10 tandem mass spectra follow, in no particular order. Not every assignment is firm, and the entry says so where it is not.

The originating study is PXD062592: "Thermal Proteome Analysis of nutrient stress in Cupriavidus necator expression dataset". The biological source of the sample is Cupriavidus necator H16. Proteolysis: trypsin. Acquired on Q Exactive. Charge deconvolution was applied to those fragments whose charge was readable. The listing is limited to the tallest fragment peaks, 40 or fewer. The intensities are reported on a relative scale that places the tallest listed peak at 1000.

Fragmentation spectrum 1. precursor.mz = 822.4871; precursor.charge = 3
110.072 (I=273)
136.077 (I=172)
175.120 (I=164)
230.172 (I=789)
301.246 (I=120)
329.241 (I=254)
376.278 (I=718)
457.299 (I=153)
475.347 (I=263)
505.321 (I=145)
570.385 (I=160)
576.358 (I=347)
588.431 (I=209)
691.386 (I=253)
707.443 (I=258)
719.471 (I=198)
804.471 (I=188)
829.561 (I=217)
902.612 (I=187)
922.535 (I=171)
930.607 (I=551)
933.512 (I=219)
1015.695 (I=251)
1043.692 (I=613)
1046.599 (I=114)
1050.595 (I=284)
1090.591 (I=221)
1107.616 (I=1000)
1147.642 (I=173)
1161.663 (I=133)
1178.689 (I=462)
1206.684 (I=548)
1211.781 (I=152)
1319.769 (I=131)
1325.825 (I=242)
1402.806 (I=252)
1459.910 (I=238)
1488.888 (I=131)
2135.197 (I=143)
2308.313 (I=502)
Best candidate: [TMT6plex]-K[TMT6plex]IETIPANYEQMLVK[TMT6plex] with an M+1 precursor
Probability correct: 0.99
Alternatives: n/a
Modifications: a TMT 6/10/11-plex tag on the N-terminus, a TMT 6/10/11-plex tag on K1 and a TMT 6/10/11-plex tag on K15
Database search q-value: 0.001
Precursor neutral mass: 2464.439 Da (M+1 peak)
Order not shown by the fragments: K1-E3, P6-A7, E10-Q11
Peak assignments: {"136.08": "immonium Y", "230.17": "whole tag", "376.28": "y1+", "475.35": "y2+", "588.43": "y3+", "719.47": "y4+", "829.56": "b3+", "902.61": "a4+", "930.61": "b4+", "1015.70": "a5+", "1043.69": "b5+", "1211.78": "b7+", "1325.83": "b8+", "1488.89": "b9+"}

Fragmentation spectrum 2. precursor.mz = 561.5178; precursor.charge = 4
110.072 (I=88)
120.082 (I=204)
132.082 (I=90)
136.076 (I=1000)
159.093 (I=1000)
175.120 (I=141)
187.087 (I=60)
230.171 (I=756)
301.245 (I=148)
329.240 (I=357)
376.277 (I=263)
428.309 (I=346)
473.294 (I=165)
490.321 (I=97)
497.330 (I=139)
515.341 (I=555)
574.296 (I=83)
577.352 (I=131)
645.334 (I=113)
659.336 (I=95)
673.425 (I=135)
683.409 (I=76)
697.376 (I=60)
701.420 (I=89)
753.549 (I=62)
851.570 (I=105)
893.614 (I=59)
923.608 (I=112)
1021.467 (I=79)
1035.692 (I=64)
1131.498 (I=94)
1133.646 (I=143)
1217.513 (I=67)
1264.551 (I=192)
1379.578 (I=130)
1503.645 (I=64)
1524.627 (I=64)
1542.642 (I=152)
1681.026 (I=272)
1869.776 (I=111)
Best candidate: [TMT6plex]-VVSWYDNEWGYSNK[TMT6plex], carrying a calcium ion in place of two protons (+37.947 Da) at an undetermined site
Probability correct: 0.90
Alternatives: n/a
Precursor neutral mass: 2242.042 Da
Peak assignments: {"136.08": "immonium Y", "159.09": "immonium W", "230.17": "whole tag", "301.25": "a1+", "329.24": "b1+", "376.28": "y1+", "428.31": "b2+", "473.29": "y2-NH3+", "490.32": "y2+", "497.33": "b3-H2O+", "515.34": "b3+", "577.35": "y3+", "673.43": "a4+", "683.41": "b4-H2O+", "701.42": "b4+", "1264.55": "y8+", "1379.58": "y9+", "1503.65": "b10+", "1524.63": "y10-H2O+", "1542.64": "y10+"}

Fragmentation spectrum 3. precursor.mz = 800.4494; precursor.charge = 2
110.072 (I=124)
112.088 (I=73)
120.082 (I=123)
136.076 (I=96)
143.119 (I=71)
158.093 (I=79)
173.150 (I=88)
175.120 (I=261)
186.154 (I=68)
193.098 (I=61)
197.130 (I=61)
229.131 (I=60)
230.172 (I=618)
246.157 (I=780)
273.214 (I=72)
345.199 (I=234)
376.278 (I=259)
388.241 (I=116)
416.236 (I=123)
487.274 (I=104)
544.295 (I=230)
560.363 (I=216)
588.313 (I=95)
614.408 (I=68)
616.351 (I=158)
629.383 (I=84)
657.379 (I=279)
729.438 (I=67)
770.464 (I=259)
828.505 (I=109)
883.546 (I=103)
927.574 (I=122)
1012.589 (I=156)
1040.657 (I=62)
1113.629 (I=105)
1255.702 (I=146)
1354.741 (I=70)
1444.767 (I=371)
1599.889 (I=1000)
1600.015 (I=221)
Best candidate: [TMT6plex]-DAAGILLEINN[Deamidated]AR
Probability correct: 0.99
Alternatives: n/a
Modifications: a TMT 6/10/11-plex tag on the N-terminus and deamidation on N11
Precursor neutral mass: 1598.884 Da
Order not shown by the fragments: I9-N11
Peak assignments: {"112.09": "immonium R-NH3", "158.09": "y1-NH3+", "175.12": "y1+", "229.13": "y2-NH3+", "230.17": "whole tag", "246.16": "y2+", "345.20": "b1+", "388.24": "a2+", "416.24": "b2+", "487.27": "b3+", "544.30": "b4+", "588.31": "y5+", "629.38": "a5+", "657.38": "b5+", "770.46": "b6+", "883.55": "b7+", "1012.59": "b8+", "1113.63": "y10+", "1255.70": "y12+", "1354.74": "b11+", "1599.89": "precursor+"}

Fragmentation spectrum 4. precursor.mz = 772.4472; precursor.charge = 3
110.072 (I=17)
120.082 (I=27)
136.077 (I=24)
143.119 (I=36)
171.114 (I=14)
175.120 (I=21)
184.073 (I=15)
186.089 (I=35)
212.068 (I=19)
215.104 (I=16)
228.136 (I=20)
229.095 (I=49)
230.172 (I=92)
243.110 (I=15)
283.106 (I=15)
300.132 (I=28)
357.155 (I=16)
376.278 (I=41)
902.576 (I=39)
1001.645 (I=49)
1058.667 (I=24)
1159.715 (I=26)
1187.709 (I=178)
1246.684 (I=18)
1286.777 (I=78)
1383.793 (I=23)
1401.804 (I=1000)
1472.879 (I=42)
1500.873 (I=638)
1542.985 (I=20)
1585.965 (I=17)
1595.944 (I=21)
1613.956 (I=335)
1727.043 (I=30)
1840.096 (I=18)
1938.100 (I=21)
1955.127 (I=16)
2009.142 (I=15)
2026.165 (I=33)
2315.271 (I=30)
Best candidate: [TMT6plex]-VK[TMT6plex]SEVGEVDVLINNAGIT
Probability correct: 0.99
Alternatives: n/a
Modifications: a TMT 6/10/11-plex tag on the N-terminus and a TMT 6/10/11-plex tag on K2
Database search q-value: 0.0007
Precursor neutral mass: 2314.320 Da
Order not shown by the fragments: V1-E4, G16-T18
Peak assignments: {"143.12": "internal GI-CO", "171.11": "internal GI", "186.09": "internal NA", "215.10": "internal VD", "228.14": "internal IN", "229.10": "internal NN", "230.17": "whole tag", "243.11": "internal NAG", "300.13": "internal NNA", "357.16": "internal NNAG", "902.58": "b4+", "1001.65": "b5+", "1058.67": "b6+", "1159.72": "a7+", "1187.71": "b7+", "1286.78": "b8+", "1383.79": "b9-H2O+", "1401.80": "b9+", "1472.88": "a10+", "1500.87": "b10+", "1585.97": "a11+", "1595.94": "b11-H2O+", "1613.96": "b11+", "1727.04": "b12+", "1938.10": "b14-NH3+", "1955.13": "b14+", "2009.14": "b15-NH3+", "2026.17": "b15+"}

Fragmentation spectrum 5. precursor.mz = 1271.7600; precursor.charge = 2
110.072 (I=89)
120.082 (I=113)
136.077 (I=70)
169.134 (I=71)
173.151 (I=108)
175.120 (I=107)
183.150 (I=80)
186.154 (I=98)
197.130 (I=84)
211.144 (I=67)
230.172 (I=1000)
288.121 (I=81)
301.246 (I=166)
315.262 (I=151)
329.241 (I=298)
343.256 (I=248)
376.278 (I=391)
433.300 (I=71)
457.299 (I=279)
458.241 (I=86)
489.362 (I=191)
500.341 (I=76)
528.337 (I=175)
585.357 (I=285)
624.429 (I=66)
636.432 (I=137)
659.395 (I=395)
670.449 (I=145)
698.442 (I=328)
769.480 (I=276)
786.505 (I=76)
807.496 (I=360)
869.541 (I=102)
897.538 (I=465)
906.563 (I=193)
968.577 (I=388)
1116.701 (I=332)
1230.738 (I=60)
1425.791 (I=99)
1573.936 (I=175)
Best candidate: [TMT6plex]-VQAGLAQAPVFNPIVGNFLK[TMT6plex] with an M+1 precursor
Probability correct: 0.90
Alternatives: n/a
Modifications: a TMT 6/10/11-plex tag on the N-terminus and a TMT 6/10/11-plex tag on K20
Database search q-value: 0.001
Precursor neutral mass: 2541.505 Da (M+1 peak)
Order not shown by the fragments: P9-F11, P13-I14, G16-N17
Peak assignments: {"120.08": "immonium F", "169.13": "internal PV-CO", "183.15": "internal PI-CO", "197.13": "internal PV", "211.14": "internal PI", "230.17": "whole tag", "301.25": "a1+", "329.24": "b1+", "376.28": "y1+", "457.30": "b2+", "458.24": "internal PVFN", "489.36": "y2+", "500.34": "a3+", "528.34": "b3+", "585.36": "b4+", "636.43": "y3+", "670.45": "a5+", "698.44": "b5+", "769.48": "b6+", "807.50": "y5+", "869.54": "a7+", "897.54": "b7+", "906.56": "y6+", "968.58": "b8+", "1116.70": "y8+", "1230.74": "y9+", "1573.94": "y12+"}

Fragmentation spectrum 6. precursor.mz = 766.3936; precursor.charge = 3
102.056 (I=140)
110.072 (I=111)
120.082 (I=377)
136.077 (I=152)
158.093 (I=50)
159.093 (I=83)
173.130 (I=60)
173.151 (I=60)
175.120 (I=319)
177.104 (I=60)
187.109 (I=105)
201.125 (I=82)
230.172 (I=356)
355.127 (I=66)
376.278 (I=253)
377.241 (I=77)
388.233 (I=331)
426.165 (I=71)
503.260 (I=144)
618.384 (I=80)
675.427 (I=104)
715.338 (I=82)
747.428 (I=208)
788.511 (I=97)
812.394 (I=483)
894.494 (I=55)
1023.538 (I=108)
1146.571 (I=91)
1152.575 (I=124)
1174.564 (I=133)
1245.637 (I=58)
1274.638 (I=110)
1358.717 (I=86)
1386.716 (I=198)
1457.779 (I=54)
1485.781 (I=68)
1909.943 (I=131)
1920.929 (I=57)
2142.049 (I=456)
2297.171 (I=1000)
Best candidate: [TMT6plex]-FAGLEFEEVLVPPDDAAAR plus a sodium ion in place of a proton (+21.982 Da), site not determined
Probability correct: 0.90
Alternatives: n/a
Precursor neutral mass: 2296.159 Da
Peak assignments: {"102.06": "immonium E", "120.08": "immonium F", "158.09": "y1-NH3+", "175.12": "y1+", "230.17": "whole tag", "377.24": "b1+", "388.23": "y4+", "503.26": "y5+", "618.38": "b4+", "715.34": "y7+", "747.43": "b5+", "812.39": "y8+", "894.49": "b6+", "1023.54": "b7+", "1146.57": "a8+", "1174.56": "b8+", "1274.64": "y12+", "1358.72": "a10+", "1386.72": "b10+", "1485.78": "b11+", "1909.94": "b15+", "1920.93": "y18+", "2297.17": "precursor+"}

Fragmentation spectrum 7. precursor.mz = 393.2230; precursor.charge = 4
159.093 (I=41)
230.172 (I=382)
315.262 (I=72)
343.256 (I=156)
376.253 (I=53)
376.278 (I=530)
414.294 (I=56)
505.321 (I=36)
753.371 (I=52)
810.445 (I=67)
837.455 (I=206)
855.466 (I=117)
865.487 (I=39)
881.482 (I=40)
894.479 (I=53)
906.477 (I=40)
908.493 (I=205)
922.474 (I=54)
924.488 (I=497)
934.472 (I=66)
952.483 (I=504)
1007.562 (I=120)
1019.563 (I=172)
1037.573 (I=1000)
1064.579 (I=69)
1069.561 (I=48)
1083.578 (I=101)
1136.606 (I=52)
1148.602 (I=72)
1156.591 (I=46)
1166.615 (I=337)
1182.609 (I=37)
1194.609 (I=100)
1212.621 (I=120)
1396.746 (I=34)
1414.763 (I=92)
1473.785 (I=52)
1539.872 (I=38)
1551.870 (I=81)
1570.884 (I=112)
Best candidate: no reliable match
Precursor neutral mass: 1568.863 Da

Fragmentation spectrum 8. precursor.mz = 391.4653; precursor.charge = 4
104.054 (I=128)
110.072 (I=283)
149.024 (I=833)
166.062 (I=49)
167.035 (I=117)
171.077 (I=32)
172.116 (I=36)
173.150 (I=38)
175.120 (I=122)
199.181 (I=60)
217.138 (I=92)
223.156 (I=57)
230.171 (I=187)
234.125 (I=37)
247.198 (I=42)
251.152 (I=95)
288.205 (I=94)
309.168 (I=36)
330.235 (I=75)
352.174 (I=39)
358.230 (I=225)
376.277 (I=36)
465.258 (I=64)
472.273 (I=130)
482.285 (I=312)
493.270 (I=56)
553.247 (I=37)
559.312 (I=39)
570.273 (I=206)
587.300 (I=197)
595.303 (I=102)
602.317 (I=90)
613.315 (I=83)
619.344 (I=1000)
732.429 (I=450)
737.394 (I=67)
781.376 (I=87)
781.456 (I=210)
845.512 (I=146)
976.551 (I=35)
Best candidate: [TMT6plex]-QNDMILHLH[Carbamidomethyl]R
Probability correct: 0.75
Alternatives: n/a
Precursor neutral mass: 1561.832 Da
Peak assignments: {"104.05": "immonium M", "110.07": "immonium H", "175.12": "y1+", "223.16": "internal LH-CO", "230.17": "whole tag", "251.15": "internal LH", "330.24": "a1+", "352.17": "y2-NH3+", "358.23": "b1+", "465.26": "y3-NH3+", "472.27": "b2+", "482.29": "y3+", "570.27": "b3-NH3+", "587.30": "b3+", "602.32": "y4-NH3+", "619.34": "y4+", "732.43": "y5+", "845.51": "y6+", "976.55": "y7+"}

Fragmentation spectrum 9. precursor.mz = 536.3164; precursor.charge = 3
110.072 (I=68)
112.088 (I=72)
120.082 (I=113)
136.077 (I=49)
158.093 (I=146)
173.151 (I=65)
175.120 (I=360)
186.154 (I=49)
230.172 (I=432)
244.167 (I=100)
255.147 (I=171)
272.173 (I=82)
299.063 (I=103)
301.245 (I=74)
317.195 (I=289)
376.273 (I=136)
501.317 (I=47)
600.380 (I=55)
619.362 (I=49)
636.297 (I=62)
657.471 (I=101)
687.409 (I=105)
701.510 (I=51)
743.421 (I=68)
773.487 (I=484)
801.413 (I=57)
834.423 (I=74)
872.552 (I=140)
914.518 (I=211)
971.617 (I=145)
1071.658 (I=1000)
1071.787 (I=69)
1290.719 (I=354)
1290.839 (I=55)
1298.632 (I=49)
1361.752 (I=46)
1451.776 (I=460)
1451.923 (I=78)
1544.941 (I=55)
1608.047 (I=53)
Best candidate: [TMT6plex]-AK[TMT6plex]DVVFGDAAR
Probability correct: 0.98
Alternatives: n/a
Modifications: a TMT 6/10/11-plex tag on the N-terminus and a TMT 6/10/11-plex tag on K2
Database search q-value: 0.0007
Precursor neutral mass: 1605.927 Da
Order not shown by the fragments: A1-D3, F6-D8
Peak assignments: {"120.08": "immonium F", "158.09": "y1-NH3+", "175.12": "y1+", "317.20": "y3+", "636.30": "y6+", "773.49": "b3+", "872.55": "b4+", "971.62": "b5+", "1290.72": "b8+", "1361.75": "b9+"}

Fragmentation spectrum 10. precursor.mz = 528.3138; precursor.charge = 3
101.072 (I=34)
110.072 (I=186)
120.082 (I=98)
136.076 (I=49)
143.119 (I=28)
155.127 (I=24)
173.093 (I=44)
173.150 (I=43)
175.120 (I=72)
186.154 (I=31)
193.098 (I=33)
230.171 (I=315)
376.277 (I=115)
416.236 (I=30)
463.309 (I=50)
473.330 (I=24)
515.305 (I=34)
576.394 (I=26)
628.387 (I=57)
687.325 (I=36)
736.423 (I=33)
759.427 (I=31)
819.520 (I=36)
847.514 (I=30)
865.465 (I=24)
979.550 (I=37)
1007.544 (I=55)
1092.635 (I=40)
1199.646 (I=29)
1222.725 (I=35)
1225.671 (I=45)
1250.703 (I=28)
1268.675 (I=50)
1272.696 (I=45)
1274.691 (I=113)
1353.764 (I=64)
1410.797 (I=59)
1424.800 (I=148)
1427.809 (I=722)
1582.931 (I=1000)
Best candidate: [TMT6plex]-DARVRAAISK[TMT6plex] with a potassium ion in place of a proton (+37.956 Da); the site is not settled
Probability correct: 0.40
Alternatives: n/a
Precursor neutral mass: 1581.920 Da
Peak assignments: {"230.17": "whole tag", "376.28": "y1+", "463.31": "y2+", "576.39": "y3+", "865.47": "b5+", "979.55": "a7+", "1007.54": "b7+", "1582.93": "precursor+"}